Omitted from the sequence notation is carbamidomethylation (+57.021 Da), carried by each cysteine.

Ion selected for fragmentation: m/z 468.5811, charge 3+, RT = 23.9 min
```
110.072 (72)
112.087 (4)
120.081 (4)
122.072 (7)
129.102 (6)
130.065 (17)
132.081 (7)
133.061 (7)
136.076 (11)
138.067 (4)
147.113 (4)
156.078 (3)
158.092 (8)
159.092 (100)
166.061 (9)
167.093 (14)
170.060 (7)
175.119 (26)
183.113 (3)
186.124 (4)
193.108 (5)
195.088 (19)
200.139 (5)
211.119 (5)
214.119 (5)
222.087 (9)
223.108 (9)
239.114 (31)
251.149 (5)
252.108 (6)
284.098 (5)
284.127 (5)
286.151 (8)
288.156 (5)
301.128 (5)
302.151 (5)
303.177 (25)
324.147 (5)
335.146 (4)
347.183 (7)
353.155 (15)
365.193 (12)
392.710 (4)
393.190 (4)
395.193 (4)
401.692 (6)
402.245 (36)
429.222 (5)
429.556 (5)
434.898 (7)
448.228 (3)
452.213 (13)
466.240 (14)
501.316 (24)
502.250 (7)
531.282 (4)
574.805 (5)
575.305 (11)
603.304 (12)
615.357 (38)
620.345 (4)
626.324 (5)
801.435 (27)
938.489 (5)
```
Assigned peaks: imm W (159.09) | imm H (110.07) | y6 (615.36) | y4 (402.25) | b2 (239.11) | y7 (801.44) | y1 (175.12) | y3 (303.18) | y5 (501.32) | b3 (353.16) | b4 (466.24) | b7 2+ (452.21) | int(HNL) (365.19) | b5 (603.30) | a5 (575.31) | y1-NH3 (158.09) | y3-NH3 (286.15) | int(HNLH) (502.25) | y11 3+ (434.90) | int(HN) (252.11) | int(LH) (251.15) | int(WN) (301.13) | y8 (938.49) | a2 (211.12) | int(NV) (214.12) | int(HW) (324.15) | b5 2+ (302.15) | y10-NH3 2+ (574.81) | b3-H2O (335.15) | imm R-NH3 (112.09) | y7-NH3 2+ (392.71) | b6 2+ (395.19) | int(NV-CO) (186.12) | b4-H2O (448.23)
Call: THNLHWNVVGAR (almost certain)
Modified residues: none
Calculated mass: 1402.7218 Da
Error: -0.2 ppm
Share of listed intensity explained: 73%
Cleavages seen: 10 of 11
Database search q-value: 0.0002
Residues whose order the peaks leave open: G10-A11

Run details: Proteolysis was carried out with trypsin. MS instrument: Q Exactive HF | fragmentation: HCD.